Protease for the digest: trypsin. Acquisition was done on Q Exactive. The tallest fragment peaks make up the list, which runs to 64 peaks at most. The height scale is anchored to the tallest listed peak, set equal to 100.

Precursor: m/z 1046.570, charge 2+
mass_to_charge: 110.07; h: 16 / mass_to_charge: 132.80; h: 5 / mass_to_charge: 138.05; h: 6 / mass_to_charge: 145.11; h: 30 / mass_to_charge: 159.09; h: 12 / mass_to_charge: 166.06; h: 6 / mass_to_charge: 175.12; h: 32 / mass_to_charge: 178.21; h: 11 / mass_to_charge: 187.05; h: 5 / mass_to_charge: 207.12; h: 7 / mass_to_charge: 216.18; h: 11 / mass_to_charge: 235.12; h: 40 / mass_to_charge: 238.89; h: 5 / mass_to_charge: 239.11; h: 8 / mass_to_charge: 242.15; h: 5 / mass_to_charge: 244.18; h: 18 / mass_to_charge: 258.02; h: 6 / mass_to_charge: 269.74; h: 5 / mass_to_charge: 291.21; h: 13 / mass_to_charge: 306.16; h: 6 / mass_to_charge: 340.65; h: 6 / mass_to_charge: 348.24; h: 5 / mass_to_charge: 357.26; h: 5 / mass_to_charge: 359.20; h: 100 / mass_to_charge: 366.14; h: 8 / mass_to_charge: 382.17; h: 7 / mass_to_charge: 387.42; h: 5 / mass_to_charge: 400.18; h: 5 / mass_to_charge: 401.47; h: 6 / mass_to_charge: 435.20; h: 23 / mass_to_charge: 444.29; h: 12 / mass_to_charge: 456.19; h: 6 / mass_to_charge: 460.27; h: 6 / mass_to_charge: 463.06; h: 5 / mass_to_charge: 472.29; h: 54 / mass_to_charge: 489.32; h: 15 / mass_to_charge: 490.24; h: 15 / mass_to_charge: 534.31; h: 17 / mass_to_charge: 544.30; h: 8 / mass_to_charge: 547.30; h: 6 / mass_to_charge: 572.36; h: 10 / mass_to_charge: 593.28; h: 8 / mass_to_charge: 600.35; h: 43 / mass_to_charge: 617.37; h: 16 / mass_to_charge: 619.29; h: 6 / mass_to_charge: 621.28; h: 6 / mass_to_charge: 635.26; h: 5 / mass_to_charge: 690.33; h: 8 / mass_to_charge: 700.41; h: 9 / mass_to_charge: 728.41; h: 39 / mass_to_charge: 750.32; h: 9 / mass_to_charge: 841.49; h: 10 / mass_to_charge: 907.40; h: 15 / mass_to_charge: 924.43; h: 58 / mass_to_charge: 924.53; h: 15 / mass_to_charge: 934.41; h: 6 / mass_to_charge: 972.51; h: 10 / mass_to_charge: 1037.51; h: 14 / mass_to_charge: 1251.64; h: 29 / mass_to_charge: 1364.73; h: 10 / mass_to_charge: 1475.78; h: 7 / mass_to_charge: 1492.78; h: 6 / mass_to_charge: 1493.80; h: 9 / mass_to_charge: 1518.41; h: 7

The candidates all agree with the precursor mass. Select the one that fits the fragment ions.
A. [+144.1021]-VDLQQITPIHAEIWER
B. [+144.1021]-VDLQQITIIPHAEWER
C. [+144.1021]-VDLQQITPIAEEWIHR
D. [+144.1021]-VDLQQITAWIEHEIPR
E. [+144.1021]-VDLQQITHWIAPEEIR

B fits best. Matching b and y ions: 11 for A, 15 for B, 10 for C, 10 for D and 10 for E.

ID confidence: 99%
What each peak is:
b2 359.20
y7 924.43
b3 472.29
b4 600.35
int PH 235.12
b5 728.41
y1 175.12
cleaved tag 145.11
y10 1251.64
int PHAE 435.20
b1 244.18
imm H 110.07
b7-H2O 924.53
y7-NH3 907.40
y3 490.24
y8 1037.51
imm W 159.09
a3 444.29
a1 216.18
b6 841.49
a4 572.36
y11 1364.73
a5 700.41
int PHAEWE 750.32
y5 690.33
y12-NH3 1475.78
int PH-CO 207.12
int PHAEW 621.28
int PHA 306.16
y12 1492.78
y4 619.29
int LQ 242.15